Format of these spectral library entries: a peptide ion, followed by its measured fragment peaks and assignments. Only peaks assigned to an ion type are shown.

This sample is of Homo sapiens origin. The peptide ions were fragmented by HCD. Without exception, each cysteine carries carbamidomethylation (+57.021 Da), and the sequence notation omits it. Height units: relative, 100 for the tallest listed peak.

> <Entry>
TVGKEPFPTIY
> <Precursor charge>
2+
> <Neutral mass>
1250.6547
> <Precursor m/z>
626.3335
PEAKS
  {136.076, 7} [imm Y]
  {171.112, 4} [int PT-CO]
  {173.128, 100} [a2+]
  {181.096, 11} [int PT-H2O]
  {182.080, 17} [y1+]
  {186.123, 6} [int GK]
  {187.142, 4} [int TI-CO]
  {197.127, 3} [int TI-H2O]
  {199.107, 9} [int PT]
  {201.122, 31} [b2+]
  {215.139, 3} [int TI]
  {245.128, 3} [int PF]
  {294.181, 7} [int PTI-H2O]
  {295.164, 18} [y2+]
  {312.191, 2} [int PTI]
  {428.730, 10} [b8++]
  {470.250, 8} [b9-H2O++]
  {479.258, 4} [b9++]
  {493.264, 19} [y4+]
  {515.281, 16} [b5+]
  {612.324, 3} [b6+]
  {640.337, 2} [y5+]
  {731.406, 2} [a7+]
  {737.388, 10} [y6+]
  {741.395, 3} [b7-H2O+]
  {759.399, 34} [b7+]
  {856.461, 3} [b8+]
  {929.507, 3} [a9+]
  {939.489, 37} [b9-H2O+]
  {957.498, 32} [b9+]
  {994.505, 3} [y8+]
  {1033.521, 6} [y9-H2O+]
  {1051.540, 47} [y9+]
  {1070.579, 5} [b10+]
  {1150.623, 3} [y10+]
Confidence in the match: 99%

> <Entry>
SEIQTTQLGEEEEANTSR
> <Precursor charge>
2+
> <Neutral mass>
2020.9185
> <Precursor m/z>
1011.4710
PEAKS
  {175.120, 3} [y1+]
  {212.104, 2} [int QT-H2O]
  {217.084, 24} [b2+]
  {230.115, 6} [int QT]
  {242.151, 14} [int IQ]
  {262.153, 7} [y2+]
  {330.170, 12} [b3+]
  {343.201, 3} [int IQT]
  {363.201, 5} [y3+]
  {430.232, 2} [a4+]
  {440.219, 3} [b4-H2O+]
  {458.230, 12} [b4+]
  {459.228, 2} [int QTTQ]
  {477.246, 10} [y4+]
  {541.265, 7} [b5-H2O+]
  {548.287, 15} [y5+]
  {559.279, 9} [b5+]
  {642.310, 10} [b6-H2O+]
  {660.332, 2} [b6+]
  {677.329, 15} [y6+]
  {770.378, 3} [b7-H2O+]
  {788.382, 3} [b7+]
  {806.372, 12} [y7+]
  {837.888, 5} [y15-H2O++]
  {846.901, 3} [y15++]
  {847.406, 3} [y15++ iso1]
  {883.460, 6} [b8-H2O+]
  {884.448, 2} [b8-NH3+]
  {901.465, 9} [b8+]
  {917.410, 3} [y8-H2O+]
  {935.417, 18} [y8+]
  {1002.474, 2} [prec-H2O++]
  {1064.468, 13} [y9+]
  {1103.478, 2} [y10-H2O+]
  {1104.459, 2} [y10-NH3+]
  {1121.482, 100} [y10+]
  {1234.570, 44} [y11+]
  {1345.597, 8} [y12-NH3+]
  {1362.630, 20} [y12+]
  {1463.681, 22} [y13+]
  {1546.726, 3} [y14-H2O+]
  {1564.732, 24} [y14+]
  {1692.806, 2} [y15+]
Confidence in the match: 99%

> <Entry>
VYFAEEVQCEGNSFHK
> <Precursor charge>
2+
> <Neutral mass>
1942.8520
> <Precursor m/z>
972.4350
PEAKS
  {110.071, 21} [imm H]
  {120.081, 41} [imm F]
  {129.102, 6} [y1-H2O+]
  {130.086, 5} [y1-NH3+]
  {136.076, 63} [imm Y]
  {147.113, 8} [y1+]
  {191.118, 16} [int FA-CO]
  {201.087, 16} [int AE]
  {219.113, 29} [int FA]
  {235.144, 95} [a2+]
  {259.092, 14} [int EE]
  {263.139, 100} [b2+]
  {266.161, 19} [y2-H2O+]
  {283.144, 17} [int YF-CO]
  {284.171, 33} [y2+]
  {285.134, 7} [int FH]
  {311.139, 15} [int YF]
  {330.129, 21} [int AEE]
  {340.150, 5} [int EEV-H2O]
  {348.155, 23} [int FAE]
  {358.160, 8} [int EEV]
  {382.176, 13} [int YFA]
  {410.207, 37} [b3+]
  {429.196, 10} [int AEEV]
  {431.239, 11} [y3+]
  {453.250, 5} [a4+]
  {477.197, 17} [int FAEE]
  {481.243, 8} [b4+]
  {511.218, 11} [int YFAE]
  {518.272, 15} [y4+]
  {545.224, 5} [y9-NH3++]
  {582.293, 5} [a5+]
  {610.289, 5} [b5+]
  {632.315, 8} [y5+]
  {689.337, 36} [y6+]
  {739.330, 12} [b6+]
  {800.369, 5} [y7-H2O+]
  {818.379, 24} [y7+]
  {961.387, 7} [y8-NH3+]
  {978.410, 46} [y8+]
  {1088.457, 18} [y9-H2O+]
  {1089.442, 43} [y9-NH3+]
  {1106.467, 35} [y9+]
  {1205.536, 40} [y10+]
  {1316.564, 8} [y11-H2O+]
  {1334.577, 25} [y11+]
  {1445.603, 7} [y12-H2O+]
  {1463.622, 23} [y12+]
  {1534.653, 17} [y13+]
  {1681.723, 7} [y14+]
Confidence in the match: 99%